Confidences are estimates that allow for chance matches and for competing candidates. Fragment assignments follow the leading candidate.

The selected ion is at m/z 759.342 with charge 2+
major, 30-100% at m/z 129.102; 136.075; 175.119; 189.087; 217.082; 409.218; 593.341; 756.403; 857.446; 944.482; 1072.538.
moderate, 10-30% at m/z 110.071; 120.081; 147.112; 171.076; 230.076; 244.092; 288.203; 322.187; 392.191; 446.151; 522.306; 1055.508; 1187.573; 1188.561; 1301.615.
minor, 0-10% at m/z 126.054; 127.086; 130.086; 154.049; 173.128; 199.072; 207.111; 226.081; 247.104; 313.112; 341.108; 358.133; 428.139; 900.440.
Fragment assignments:
  175.119 y1
  322.187 y2
  409.218 y3
  522.306 y4
  593.341 y5
  756.403 y6
  857.446 y7
  944.482 y8
  1072.538 y9
  1187.573 y10
  1301.615 y11
  217.082 b2
  446.151 b4
  392.191 y3-NH3
  1055.508 y9-NH3
  199.072 b2-H2O
  313.112 b3-H2O
  428.139 b4-H2O
  189.087 a2
  226.081 EN-H2O internal
  230.076 ND internal
  244.092 EN internal
  358.133 NDQ internal
  120.081 Imm-F
  136.075 Imm-Y
Putative peptide: SENDQSTYAISFR (good, 90%)
Modifications: none
Formula: C64H96N18O25
Explained intensity: 79%
From protein: phosphoinositide phospholipase C (DPMN_174369, A0A9D4E664)
Protein positions: 173-185
Organism: Dreissena polymorpha
Neutral mass: 1516.669 Da
Order not shown by the fragments: S1-E2

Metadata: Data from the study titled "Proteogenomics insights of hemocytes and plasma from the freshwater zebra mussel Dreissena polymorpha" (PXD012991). The sample originates from Dreissena polymorpha. Digestion enzyme: trypsin. Run on Q Exactive.